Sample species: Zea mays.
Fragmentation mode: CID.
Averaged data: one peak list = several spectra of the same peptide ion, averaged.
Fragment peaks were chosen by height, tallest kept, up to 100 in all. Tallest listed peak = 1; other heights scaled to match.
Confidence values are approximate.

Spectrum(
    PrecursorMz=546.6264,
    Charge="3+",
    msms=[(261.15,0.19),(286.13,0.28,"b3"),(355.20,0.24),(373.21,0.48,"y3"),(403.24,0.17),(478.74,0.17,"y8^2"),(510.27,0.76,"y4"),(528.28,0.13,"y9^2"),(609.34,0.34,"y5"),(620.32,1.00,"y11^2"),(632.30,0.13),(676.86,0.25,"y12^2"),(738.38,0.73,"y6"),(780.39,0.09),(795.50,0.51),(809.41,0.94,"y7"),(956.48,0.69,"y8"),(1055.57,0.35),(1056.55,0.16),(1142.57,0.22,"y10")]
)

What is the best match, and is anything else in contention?
DGLLPSVFAEVHPTR
Chance of being right: 99%

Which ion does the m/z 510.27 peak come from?
That peak, m/z 510.27, is y4: the last 4 residues (HPTR), charge 1+.